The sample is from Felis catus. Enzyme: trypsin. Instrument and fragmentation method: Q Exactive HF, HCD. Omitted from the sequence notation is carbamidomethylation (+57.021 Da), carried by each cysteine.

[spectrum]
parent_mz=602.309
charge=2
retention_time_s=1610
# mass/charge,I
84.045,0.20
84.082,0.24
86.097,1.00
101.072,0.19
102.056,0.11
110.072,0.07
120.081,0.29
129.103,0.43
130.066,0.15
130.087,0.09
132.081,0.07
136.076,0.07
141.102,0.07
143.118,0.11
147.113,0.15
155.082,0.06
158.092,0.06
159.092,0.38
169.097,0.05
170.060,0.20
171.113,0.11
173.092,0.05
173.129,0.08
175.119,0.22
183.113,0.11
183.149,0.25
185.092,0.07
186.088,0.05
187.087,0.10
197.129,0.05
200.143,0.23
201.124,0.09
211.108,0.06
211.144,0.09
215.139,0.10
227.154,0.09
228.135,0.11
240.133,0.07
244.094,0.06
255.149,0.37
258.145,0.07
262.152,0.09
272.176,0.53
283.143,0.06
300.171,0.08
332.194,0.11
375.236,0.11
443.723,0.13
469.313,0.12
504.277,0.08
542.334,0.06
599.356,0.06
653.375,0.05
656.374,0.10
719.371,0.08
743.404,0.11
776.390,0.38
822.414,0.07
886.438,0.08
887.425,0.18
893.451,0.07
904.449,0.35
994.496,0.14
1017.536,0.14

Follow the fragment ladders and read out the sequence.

Precursor: m/z 602.309; charge: 2+; neutral mass: 1202.603 Da.

y series, reading in from the C-terminus, initial value water plus a proton (19.018):
y1 175.119: +156.101 = R
y2 262.152: +87.033 = S
y3 375.236: +113.084 = L/I
y4 504.277: +129.041 = E
y6 719.371: +215.094 = possibly N + T, or Q + S (order not shown)
y7 776.390: +57.019 = G
y8 904.449: +128.059 = Q
y9 1017.536: +113.087 = L/I
MH+ minus the last y ion: 186.07 = W

What the steps support is WLQG[215.094]ELSR; they leave the rest open. Leu and Ile weigh the same, so both are written L.

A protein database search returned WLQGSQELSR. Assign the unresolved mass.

Gap 215.094 -> SQ (215.091)
Peptide mass: 1202.604 Da (calculated).

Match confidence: 99%
Fragment assignments: {"86.097": "imm(L/I)", "272.176": "a2", "159.092": "imm(W)", "776.390": "y7", "904.449": "y8", "175.119": "y1", "84.045": "imm(E-H2O)", "101.072": "imm(Q)", "887.425": "y8-NH3", "1017.536": "y9", "443.723": "y8-H2O²⁺", "183.113": "internal LS-H2O", "102.056": "imm(E)", "375.236": "y3", "262.152": "y2", "201.124": "internal LS", "300.171": "b2", "886.438": "y8-H2O", "719.371": "y6", "173.129": "internal LS-CO", "504.277": "y4", "158.092": "y1-NH3", "186.088": "internal QG"}